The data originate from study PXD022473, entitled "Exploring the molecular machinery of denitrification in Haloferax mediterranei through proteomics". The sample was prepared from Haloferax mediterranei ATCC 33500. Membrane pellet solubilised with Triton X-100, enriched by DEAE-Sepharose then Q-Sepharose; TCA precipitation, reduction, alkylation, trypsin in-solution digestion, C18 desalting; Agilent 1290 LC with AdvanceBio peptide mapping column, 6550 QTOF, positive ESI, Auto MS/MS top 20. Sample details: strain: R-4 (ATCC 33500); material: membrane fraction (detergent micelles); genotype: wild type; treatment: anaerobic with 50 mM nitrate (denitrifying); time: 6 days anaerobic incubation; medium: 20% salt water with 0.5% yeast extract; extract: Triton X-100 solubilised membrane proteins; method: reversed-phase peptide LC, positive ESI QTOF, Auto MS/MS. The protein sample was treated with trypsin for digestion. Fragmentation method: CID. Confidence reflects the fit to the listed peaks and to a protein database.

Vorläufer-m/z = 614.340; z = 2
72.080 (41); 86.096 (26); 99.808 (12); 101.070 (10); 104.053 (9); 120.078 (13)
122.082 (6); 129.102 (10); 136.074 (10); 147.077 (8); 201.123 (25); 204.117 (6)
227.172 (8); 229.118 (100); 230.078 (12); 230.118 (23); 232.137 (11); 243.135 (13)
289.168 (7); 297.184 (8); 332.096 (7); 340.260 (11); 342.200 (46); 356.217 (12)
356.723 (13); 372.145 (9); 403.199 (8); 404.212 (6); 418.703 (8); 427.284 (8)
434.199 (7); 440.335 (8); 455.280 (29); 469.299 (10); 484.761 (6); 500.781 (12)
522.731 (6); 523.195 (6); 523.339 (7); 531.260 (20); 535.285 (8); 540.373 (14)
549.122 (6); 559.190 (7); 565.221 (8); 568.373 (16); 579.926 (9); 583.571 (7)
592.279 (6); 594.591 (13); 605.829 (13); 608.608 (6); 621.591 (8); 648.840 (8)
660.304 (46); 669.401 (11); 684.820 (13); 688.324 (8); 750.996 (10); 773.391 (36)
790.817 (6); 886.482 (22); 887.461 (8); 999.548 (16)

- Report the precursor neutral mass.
  In daltons, 1226.665, from (m/z − 1.00728) × 2.

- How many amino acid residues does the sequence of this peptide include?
  Residues: 11.

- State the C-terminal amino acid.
  R (arginine).

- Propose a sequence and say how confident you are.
  1) VELLLEQNGGR (99%)

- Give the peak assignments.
  - imm. V, 72.080
- imm. L/I, 86.096
- imm. Q, 101.070
- a2, 201.123
- b2, 229.118
- y2, 232.137
- int LLL, 340.260
- b3, 342.200
- int ELL, 356.217
- y4, 403.199
- b4, 455.280
- int ELLL, 469.299
- y5, 531.260
- a5, 540.373
- b5, 568.373
- precursor-NH3^2+, 605.829
- y6, 660.304
- y7, 773.391
- y8, 886.482
- y9, 999.548

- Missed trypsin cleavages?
  No site was missed.